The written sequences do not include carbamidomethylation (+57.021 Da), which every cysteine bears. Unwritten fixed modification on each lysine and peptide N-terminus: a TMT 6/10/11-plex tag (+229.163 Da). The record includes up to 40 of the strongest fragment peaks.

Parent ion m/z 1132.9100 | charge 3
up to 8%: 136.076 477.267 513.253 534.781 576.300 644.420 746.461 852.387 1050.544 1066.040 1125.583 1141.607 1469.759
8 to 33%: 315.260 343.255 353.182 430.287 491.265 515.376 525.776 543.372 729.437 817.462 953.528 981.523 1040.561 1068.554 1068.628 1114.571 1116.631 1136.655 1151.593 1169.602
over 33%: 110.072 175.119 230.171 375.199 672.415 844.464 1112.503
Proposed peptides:
  LSLEGDHSTPPSAYGSVKPYTNFDAER (0.99)
Molecular formula: C145[13C]8H232N36[15N]2O49
Theoretical neutral mass: 3395.7039 Da
Error: +1.2 ppm
Cleavages seen: 15 of 26
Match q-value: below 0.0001
Source protein: Annexin A2 (Anxa2, P07356)
Location: 11-37
Organism: Mus musculus
Measured neutral mass: 3395.708 Da
Peak labels: 110.072 = imm. H, 136.076 = imm. Y, 175.119 = y1, 230.171 = cleaved tag, 315.260 = a1, 343.255 = b1, 353.182 = internal PPSA, 375.199 = y3, 430.287 = b2, 491.265 = b7++, 515.376 = a3, 525.776 = b8-H2O++, 534.781 = b8++, 543.372 = b3, 576.300 = b9-H2O++, 644.420 = a4, 672.415 = b4, 729.437 = b5, 844.464 = b6, 852.387 = y7, 953.528 = a7, 981.523 = b7, 1040.561 = a8, 1050.544 = b8-H2O, 1066.040 = y17++, 1068.554 = b8, 1112.503 = y9, 1114.571 = y18++, 1141.607 = a9, 1151.593 = b9-H2O, 1169.602 = b9, 1469.759 = y10

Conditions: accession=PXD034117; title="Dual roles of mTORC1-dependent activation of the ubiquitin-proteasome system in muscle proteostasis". The analysed material came from Mus musculus. Proteomics of mouse muscle with chronic mTORC1 stimulation through muscle-specific Tsc1 deletion, with or without PKB/Akt stimulation, compared with controls. The study tests how mTORC1 drives ubiquitin-proteasome system stimulation and muscle atrophy. Recorded for this sample: material: skeletal muscle. Proteins were proteolysed with trypsin. What were the spectra measured on? Q Exactive HF.